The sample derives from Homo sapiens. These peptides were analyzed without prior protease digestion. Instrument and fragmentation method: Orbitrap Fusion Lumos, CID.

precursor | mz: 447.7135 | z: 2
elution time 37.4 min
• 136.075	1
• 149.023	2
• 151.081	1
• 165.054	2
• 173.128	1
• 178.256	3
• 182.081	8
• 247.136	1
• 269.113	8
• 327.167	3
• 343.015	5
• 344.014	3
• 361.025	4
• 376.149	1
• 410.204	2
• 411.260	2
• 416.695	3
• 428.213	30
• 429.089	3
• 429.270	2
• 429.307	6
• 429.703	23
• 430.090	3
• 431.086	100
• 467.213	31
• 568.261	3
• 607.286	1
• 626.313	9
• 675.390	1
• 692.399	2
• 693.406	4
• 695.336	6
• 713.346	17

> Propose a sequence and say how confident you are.
SPAATPTSY (confident)

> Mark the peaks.
136.075 is Imm-Y | 182.081 is y1 | 269.113 is y2 | 327.167 is b4 | 410.204 is b5-H2O | 428.213 is b5 | 467.213 is y4 | 568.261 is y5 | 626.313 is b7 | 695.336 is b8-H2O | 713.346 is b8

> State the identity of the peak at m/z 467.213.
Peak m/z 467.213 -> y4: the last 4 residues (PTSY), charge 1+.

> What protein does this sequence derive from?
Small integral membrane protein 10-like protein 1 (SMIM10L1, P0DMW3), residues 16 to 24.